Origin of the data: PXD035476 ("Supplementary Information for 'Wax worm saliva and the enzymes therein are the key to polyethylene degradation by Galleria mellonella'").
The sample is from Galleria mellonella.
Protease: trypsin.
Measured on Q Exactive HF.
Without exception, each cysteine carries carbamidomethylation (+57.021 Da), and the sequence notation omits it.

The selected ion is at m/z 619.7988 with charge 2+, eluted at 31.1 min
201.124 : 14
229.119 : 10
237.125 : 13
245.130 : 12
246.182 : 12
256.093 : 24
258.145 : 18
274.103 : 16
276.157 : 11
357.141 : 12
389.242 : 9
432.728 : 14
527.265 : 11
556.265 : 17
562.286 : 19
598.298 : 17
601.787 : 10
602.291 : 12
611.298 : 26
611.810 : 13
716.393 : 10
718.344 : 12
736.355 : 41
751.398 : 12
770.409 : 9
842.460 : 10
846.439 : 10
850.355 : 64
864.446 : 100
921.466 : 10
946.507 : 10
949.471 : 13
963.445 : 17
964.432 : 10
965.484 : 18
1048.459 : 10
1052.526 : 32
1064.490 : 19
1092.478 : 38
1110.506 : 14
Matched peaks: y7 864.45 | b8 850.36 | b10 1092.48 | y9 1052.53 | b3-H2O 256.09 | a10 1064.49 | y10^2+ 562.29 | y8 965.48 | y2-H2O 258.15 | b9 963.45 | b3 274.10 | y7^2+ 432.73 | internal-PLQD[Cation:Na]LE 718.34 | b4-H2O 357.14 | y2 276.16 | y7-H2O 846.44 | y3 389.24
Best candidate: DASTPLQDLEK, carrying a sodium ion in place of a proton (+21.982 Da) at an undetermined site (confidence 90%)